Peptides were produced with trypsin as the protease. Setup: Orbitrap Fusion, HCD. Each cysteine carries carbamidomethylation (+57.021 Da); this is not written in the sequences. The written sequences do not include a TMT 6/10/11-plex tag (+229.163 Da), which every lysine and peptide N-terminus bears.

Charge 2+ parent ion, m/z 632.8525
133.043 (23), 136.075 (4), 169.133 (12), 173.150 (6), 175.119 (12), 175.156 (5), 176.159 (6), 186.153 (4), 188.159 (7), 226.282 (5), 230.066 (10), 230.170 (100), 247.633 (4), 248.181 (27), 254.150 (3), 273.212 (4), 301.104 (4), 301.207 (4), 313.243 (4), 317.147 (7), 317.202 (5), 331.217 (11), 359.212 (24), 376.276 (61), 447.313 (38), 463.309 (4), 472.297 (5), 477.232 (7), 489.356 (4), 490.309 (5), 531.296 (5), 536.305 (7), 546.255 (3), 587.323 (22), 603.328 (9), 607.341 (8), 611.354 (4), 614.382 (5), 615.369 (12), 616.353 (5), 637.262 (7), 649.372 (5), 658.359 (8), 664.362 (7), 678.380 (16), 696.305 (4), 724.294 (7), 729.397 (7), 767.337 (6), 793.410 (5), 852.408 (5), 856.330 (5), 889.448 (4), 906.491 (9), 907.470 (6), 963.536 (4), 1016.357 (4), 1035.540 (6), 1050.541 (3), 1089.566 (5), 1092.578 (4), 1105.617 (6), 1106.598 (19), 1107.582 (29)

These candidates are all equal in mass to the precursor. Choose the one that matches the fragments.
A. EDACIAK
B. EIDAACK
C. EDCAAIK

Final answer: B, EIDAACK. Count of matched b and y ions: 4 for A, 11 for B and 4 for C.

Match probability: 99%
Peak identities: 133.043 imm C(cam), 230.170 intact tag, 331.217 a1, 359.212 b1, 376.276 y1, 472.297 b2, 536.305 y2, 587.323 b3, 607.341 y3, 658.359 b4, 678.380 y4, 729.397 b5, 793.410 y5, 906.491 y6